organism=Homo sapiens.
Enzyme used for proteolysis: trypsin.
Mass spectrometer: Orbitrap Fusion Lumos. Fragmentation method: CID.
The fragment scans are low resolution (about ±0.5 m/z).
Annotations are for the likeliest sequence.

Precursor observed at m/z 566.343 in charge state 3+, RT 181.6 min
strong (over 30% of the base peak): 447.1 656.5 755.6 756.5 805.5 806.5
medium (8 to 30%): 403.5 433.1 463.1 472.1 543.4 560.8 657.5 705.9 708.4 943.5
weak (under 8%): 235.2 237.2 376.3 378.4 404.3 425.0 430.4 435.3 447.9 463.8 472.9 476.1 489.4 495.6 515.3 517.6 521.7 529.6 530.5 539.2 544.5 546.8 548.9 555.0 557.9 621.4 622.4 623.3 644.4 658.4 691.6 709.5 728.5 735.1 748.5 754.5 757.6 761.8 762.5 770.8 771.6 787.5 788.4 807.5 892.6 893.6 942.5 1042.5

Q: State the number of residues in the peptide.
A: 12 amino acid residues.

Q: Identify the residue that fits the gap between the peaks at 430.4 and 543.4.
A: Difference 113.0, in line with leucine or isoleucine (L/I) (residue mass 113.1).

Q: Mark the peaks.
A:
mz,ion
621.4,y4
708.4,y5
805.5,y6
403.5,y6^2
942.5,y7
472.1,y7^2
430.4,b2
543.4,b3
656.5,b4
755.6,b5
892.6,b6
447.1,b6^2
787.5,y6-H2O
788.4,y6-NH3
463.1,y7-H2O^2 or y7-NH3^2
560.8,prec-H2O^3
544.5,b3 M+1

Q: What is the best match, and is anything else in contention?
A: [TMT6plex]-SLIIVHPSWFIR
Match probability: 0.99

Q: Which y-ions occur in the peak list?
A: y4, y5, y6 and y7.

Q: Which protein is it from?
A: BCL2/adenovirus E1B 19 kDa protein-interacting protein 2 (BNIP2, Q12982), residues 243 to 254; it is shared, with other genes numbering 1.